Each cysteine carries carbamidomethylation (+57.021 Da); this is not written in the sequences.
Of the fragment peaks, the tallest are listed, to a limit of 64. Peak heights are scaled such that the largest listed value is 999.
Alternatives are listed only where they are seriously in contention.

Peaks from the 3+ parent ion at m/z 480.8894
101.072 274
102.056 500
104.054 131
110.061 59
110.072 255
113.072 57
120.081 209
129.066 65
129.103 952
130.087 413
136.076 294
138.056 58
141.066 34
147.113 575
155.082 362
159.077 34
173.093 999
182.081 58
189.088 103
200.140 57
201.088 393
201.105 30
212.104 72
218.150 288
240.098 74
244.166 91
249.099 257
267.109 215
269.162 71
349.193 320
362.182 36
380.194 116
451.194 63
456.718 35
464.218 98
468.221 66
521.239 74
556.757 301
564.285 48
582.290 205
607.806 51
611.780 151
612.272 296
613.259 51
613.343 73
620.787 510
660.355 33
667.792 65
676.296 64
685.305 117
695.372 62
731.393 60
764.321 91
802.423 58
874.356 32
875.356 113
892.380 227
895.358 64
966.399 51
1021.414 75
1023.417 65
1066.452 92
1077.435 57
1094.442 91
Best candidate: AEQAERYEDMAK - almost certain
Modified residues: none
Formula: C59H93N17O23S
Theoretical neutral mass: 1439.6351 Da
Matched intensity: 62%
Cleavages seen: 9 of 11
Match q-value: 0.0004
Species: Nematostella vectensis
Observed mass: 1439.646 Da
Identified fragments:
y1 147.113
y2 218.150
y3 349.193
y4 464.218
y7++ 456.718
y8++ 521.239
y9++ 556.757
y10++ 620.787
y11++ 685.305
b2 201.088
y1-H2O 129.103
y1-NH3 130.087
y2-H2O 200.140
y10-H2O++ 611.780
y10-NH3++ 612.272
a2 173.093
Q immonium 101.072
E immonium 102.056
M immonium 104.054
Y immonium 136.076

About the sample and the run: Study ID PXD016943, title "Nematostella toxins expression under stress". This sample is of Nematostella vectensis origin. The proteins were cleaved with trypsin. Mass spectrometer: Q Exactive. Fragmentation method: HCD.